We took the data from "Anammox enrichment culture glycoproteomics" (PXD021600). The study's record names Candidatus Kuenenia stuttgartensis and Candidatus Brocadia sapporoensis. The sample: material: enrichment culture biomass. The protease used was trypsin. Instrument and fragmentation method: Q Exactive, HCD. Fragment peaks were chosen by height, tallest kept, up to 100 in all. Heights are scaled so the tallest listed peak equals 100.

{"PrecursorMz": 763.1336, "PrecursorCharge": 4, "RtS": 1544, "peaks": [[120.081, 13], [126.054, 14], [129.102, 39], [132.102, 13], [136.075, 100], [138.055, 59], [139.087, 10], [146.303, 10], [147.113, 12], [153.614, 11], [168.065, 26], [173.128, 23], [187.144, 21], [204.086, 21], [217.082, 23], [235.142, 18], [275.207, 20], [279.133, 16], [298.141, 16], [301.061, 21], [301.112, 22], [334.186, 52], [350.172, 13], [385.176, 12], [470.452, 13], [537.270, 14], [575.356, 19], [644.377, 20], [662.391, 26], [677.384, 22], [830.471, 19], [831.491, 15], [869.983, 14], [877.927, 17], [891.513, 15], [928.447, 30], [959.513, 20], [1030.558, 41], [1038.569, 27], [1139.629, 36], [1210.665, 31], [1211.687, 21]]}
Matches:
1) KFVTVSPAEAYTDEDGQATFTITATEKK selected as M+1 (secure)
Mods: none; Formula: C135H210N32O48; Calculated monoisotopic mass: 3047.4975 Da; Cleavages seen: 14 of 27; Source protein: Big-1 domain-containing protein (BIY37_01210, A0A1V6M312); Location: 10-37; Precursor neutral mass: 3048.505 Da (M+1 peak)
What each peak is:
m/z 136.075: imm Y
m/z 1030.558: b10
m/z 129.102: y1-H2O
m/z 1139.629: y10
m/z 1210.665: y11
m/z 928.447: y17++
m/z 1038.569: y9
m/z 662.391: b6
m/z 217.082: TD internal
m/z 677.384: y6
m/z 301.112: DGQ internal
m/z 275.207: y2
m/z 959.513: b9
m/z 644.377: b6-H2O
m/z 575.356: b5
m/z 830.471: b8
m/z 877.927: y16++
m/z 298.141: PAE internal
m/z 891.513: y8
m/z 120.081: imm F
m/z 350.172: TFT internal
m/z 147.113: y1